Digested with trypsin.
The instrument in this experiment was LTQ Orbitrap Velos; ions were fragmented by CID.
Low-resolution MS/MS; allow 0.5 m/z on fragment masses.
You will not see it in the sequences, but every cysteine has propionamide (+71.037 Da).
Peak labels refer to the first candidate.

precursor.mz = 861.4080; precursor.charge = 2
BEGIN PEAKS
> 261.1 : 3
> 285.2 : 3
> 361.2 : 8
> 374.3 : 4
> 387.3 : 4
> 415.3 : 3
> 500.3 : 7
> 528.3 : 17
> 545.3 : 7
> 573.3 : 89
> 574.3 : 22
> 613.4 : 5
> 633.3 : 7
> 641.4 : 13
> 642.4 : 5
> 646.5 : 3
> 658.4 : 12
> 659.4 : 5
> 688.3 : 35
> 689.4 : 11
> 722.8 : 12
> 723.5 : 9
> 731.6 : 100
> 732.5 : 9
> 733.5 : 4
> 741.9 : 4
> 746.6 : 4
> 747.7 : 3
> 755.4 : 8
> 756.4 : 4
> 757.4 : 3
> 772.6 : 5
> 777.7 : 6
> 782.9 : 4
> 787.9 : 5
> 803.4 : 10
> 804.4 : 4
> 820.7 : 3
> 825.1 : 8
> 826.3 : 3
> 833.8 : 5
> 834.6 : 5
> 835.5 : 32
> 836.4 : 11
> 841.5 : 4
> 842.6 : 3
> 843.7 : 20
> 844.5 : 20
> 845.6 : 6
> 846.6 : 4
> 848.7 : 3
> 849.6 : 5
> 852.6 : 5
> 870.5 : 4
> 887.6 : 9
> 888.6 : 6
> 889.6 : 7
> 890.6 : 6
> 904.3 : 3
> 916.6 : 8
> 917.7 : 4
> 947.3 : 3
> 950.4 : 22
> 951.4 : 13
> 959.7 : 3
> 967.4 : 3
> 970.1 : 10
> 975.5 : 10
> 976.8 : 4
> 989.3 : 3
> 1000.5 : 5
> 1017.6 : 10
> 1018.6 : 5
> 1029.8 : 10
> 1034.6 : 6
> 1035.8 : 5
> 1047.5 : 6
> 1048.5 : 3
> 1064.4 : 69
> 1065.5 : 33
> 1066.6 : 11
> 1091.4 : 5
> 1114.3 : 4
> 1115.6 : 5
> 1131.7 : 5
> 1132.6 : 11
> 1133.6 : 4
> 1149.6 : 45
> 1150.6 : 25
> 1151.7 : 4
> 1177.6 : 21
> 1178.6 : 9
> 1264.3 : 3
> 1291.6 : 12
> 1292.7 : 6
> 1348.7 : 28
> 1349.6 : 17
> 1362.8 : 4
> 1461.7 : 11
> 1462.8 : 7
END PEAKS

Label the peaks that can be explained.
y13^2+ 731.6
y5 573.3
y9 1064.4
b10 1149.6
y6 688.3
y9 isotope 1065.5
y7 835.5
y12 1348.7
b10 isotope 1150.6
y8 950.4
y5 isotope 574.3
y10 1177.6
y12 isotope 1349.6
b5-NH3 528.3
y8 isotope 951.4
b6-NH3 641.4
b6 658.4
y11 1291.6
y6 isotope 689.4
y7 isotope 836.4
y13 1461.7
b10-NH3 1132.6
b9-NH3 1017.6
y10 isotope 1178.6
b8 887.6
y3 361.2
b7-NH3 755.4
b5 545.3
y13 isotope 1462.8
b9 1034.6
y9-NH3 1047.5
y11 isotope 1292.7
b8 isotope 888.6
b7 772.6
b6-NH3 isotope 642.4
y14^2+ 787.9
b9 isotope 1035.8
b9-NH3 isotope 1018.6
b6 isotope 659.4
b3 374.3
b8-NH3 870.5
b10-NH3 isotope 1133.6
b7-NH3 isotope 756.4
b2 261.1
y9-NH3 isotope 1048.5

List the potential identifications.
- FILGNLNDFDPDADR (99%)

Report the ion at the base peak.
Ion: y13^2+. m/z: 731.6. Corresponds to the last 13 residues (LGNLNDFDPDADR), charge 2+.

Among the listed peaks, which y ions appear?
y3, y5, y6, y7, y8, y9, y10, y11, y12, y13 and y14.

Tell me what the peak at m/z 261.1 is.
m/z: 261.1 | Ion: b2 | Description: the first 2 residues (FI), charge 1+